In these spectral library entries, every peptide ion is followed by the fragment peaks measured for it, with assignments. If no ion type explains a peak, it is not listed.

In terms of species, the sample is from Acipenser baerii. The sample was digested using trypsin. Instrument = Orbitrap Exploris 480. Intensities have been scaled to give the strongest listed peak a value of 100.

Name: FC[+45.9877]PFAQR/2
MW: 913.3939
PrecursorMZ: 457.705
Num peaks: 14
101.071 2 Q immonium
120.080 50 F immonium
175.116 11 y1
217.133 12 int PF-CO
245.129 5 int PF
269.077 25 a2
286.151 2 y2-NH3
297.072 2 b2
357.187 2 y3-NH3
374.215 21 y3
521.283 35 y4
601.309 5 y5-NH3
618.336 100 y5
767.336 5 y6
Conf.: very high

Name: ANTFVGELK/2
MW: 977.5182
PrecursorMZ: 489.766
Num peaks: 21
120.081 15 F immonium
130.088 13 y1-NH3
147.112 25 y1
169.061 31 b2-NH3
186.087 51 b2
221.129 14 int TF-CO
231.113 6 int TF-H2O
249.123 9 int TF
260.197 42 y2
269.124 18 b3-H2O
287.136 16 b3
300.156 6 int GEL
433.209 7 int FVGE
446.261 69 y4
516.250 6 b5-NH3
545.329 100 y5
692.398 74 y6
775.436 7 y7-H2O
793.446 68 y7
889.478 29 y8-H2O
907.483 9 y8
Conf.: very high

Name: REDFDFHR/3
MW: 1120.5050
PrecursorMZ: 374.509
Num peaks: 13
120.080 100 F immonium
175.119 30 y1
235.109 3 int DF-CO
258.156 2 a2
263.101 2 int DF
312.178 30 y2
401.178 58 b3
459.246 37 y3
548.245 15 b4
556.257 2 y4-H2O
574.272 13 y4
646.245 5 b5-NH3
663.273 31 b5
Conf.: very high